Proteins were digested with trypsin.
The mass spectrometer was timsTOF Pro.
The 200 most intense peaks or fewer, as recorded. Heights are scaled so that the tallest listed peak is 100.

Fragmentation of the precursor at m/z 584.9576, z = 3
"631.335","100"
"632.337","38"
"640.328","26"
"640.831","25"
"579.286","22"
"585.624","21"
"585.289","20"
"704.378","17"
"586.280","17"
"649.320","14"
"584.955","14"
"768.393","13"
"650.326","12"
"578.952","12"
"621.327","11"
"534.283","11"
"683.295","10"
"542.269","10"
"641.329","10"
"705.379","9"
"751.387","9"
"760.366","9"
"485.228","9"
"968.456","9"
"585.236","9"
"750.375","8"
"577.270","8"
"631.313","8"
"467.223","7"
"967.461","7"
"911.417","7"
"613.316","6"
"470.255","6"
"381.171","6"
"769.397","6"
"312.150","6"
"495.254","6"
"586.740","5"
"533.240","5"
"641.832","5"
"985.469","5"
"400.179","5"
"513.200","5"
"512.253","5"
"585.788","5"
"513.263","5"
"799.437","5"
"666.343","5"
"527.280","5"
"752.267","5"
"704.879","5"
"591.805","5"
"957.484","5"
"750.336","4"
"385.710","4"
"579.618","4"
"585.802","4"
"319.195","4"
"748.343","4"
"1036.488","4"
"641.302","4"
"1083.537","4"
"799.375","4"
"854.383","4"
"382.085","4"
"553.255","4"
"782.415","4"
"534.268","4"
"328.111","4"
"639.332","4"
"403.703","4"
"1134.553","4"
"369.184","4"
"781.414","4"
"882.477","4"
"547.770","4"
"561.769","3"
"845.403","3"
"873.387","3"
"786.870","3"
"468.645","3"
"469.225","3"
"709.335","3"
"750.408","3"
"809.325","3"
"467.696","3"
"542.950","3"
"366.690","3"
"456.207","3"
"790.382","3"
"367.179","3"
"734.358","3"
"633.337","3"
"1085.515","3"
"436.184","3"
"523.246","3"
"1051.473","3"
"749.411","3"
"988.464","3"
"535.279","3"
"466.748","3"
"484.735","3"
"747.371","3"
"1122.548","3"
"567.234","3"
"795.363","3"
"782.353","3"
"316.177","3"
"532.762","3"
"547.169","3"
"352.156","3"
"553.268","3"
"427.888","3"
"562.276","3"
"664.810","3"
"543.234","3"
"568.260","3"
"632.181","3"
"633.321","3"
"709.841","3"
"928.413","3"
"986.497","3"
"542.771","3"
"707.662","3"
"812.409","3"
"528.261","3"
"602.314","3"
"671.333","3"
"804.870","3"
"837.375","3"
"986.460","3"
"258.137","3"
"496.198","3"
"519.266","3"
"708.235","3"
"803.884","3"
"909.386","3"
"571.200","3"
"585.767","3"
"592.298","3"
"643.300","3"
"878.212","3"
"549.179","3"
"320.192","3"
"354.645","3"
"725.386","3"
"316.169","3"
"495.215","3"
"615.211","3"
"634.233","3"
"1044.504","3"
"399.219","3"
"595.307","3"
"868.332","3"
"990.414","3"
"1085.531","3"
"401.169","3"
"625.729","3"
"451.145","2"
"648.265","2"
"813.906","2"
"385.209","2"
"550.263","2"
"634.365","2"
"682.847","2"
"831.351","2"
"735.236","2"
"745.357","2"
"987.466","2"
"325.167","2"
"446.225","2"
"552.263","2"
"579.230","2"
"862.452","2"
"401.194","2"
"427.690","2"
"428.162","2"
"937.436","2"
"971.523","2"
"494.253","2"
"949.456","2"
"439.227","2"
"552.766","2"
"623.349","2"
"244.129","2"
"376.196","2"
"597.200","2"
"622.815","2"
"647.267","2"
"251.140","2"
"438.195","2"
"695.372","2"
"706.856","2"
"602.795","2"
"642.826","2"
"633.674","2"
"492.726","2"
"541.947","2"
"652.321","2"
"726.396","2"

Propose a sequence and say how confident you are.
1. ESEKPVDSLHPGSATAK (99%)

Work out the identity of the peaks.
319.195 → y3 +TAK
534.283 → y6 +GSA
631.335 → y7 +P
316.169 → y7²⁺
768.393 → y8 +H
1083.537 → y11 +DSL
542.269 → y11²⁺
591.805 → y12²⁺ +V
640.328 → y13²⁺ +P
704.378 → y14²⁺ +K
812.409 → y16²⁺ +SE
541.947 → y16³⁺
985.469 → b9
561.769 → b10²⁺ +H
803.884 → b16²⁺
750.375 → y8-H2O
695.372 → y14-H2O²⁺
328.111 → b3-H2O
456.207 → b4-H2O
553.255 → b5-H2O
652.321 → b6-H2O
854.383 → b8-H2O
427.690 → b8-H2O²⁺
967.461 → b9-H2O
968.456 → b9-NH3
484.735 → b9-NH3²⁺
709.335 → b14-NH3²⁺
795.363 → b16-NH3²⁺
957.484 → a9
578.952 → p-H2O³⁺
579.286 → p-NH3³⁺
584.955 → p³⁺
244.129 → int(ATA)
485.228 → int(PGSATA)
542.771 → y11²⁺ 13C
562.276 → b10²⁺ 13C
579.618 → p-NH3³⁺ 13C
585.289 → p³⁺ 13C
585.624 → p³⁺ 13C2
632.337 → y7 13C
633.337 → y7 13C2
640.831 → y13²⁺ 13C
641.329 → y13²⁺ 13C2
641.832 → y13²⁺ 13C3
704.879 → y14²⁺ 13C
709.841 → b14-NH3²⁺ 13C
769.397 → y8 13C